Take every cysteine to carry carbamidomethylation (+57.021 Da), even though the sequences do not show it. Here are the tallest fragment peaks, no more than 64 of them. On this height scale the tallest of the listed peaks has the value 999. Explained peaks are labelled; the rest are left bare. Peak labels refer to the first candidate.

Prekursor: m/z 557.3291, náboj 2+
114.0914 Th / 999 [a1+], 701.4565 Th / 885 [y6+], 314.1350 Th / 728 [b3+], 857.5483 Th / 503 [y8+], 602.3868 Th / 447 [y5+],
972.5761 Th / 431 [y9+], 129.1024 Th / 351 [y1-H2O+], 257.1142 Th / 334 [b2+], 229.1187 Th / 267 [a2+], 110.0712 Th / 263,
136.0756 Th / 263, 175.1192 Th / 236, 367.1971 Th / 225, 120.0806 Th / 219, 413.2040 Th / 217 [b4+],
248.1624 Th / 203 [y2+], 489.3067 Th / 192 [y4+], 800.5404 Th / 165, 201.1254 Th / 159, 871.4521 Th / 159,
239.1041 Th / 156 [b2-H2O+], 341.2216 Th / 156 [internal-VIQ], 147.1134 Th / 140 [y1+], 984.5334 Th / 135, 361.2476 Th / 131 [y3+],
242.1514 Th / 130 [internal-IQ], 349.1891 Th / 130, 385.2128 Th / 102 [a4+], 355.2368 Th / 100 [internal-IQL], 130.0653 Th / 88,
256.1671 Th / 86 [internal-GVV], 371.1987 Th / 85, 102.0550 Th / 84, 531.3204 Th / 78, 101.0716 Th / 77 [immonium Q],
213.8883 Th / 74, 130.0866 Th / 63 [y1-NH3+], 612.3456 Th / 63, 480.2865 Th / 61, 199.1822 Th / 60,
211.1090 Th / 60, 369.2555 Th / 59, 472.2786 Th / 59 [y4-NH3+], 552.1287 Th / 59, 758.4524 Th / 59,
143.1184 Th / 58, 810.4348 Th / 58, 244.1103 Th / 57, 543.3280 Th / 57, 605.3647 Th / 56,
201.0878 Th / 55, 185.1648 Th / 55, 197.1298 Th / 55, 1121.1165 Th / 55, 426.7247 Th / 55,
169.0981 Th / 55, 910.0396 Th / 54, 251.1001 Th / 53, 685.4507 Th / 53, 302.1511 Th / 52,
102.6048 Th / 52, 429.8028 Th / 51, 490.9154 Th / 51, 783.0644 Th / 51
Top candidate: [Acetyl]-VDGVVIQLTK (almost certain, 99%)
Chemical formula: C50H88N12O16
Monoisotopic mass: 1112.6441 Da
Explained intensity: 64%
Cleavages seen: 9 of 9
Source protein: Mucin-5AC (MUC5AC, P98088)
Species: Homo sapiens
Measured neutral mass: 1112.644 Da

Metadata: The material is from Homo sapiens. Digestion protease: trypsin. Which fragmentation method? HCD.